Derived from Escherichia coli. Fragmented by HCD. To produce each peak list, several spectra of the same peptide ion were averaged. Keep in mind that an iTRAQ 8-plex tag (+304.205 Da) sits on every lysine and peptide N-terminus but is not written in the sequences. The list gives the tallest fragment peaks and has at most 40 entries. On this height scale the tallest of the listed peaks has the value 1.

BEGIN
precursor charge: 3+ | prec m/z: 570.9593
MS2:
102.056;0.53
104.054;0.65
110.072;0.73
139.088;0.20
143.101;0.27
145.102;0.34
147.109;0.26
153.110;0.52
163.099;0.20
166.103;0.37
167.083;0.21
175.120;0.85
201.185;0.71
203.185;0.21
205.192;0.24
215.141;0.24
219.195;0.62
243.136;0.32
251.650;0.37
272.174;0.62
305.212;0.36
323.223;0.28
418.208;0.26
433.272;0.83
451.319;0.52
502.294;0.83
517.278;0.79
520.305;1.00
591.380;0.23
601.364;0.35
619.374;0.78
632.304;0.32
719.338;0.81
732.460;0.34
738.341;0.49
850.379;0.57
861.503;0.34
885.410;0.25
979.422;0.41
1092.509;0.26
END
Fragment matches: 102.056 -> imm. E | 104.054 -> imm. M | 175.120 -> y1 | 215.141 -> int. LE-CO | 243.136 -> int. LE | 305.212 -> intact tag | 418.208 -> y3 | 433.272 -> b1 | 502.294 -> b2-H2O | 517.278 -> y4 | 520.305 -> b2 | 591.380 -> a3 | 601.364 -> b3-H2O | 619.374 -> b3 | 632.304 -> y5 | 719.338 -> y6 | 732.460 -> b4 | 850.379 -> y7 | 861.503 -> b5 | 979.422 -> y8 | 1092.509 -> y9
Peptide candidates:
- QSVLEMSDVNER, 99%
Chemical formula: C63[13C]7H119N20[15N]O26S
Theoretical neutral mass: 1709.8561 Da
Backbone bonds with an ion: 10 of 11
Protein match: Lon protease (lon, P0A9M0)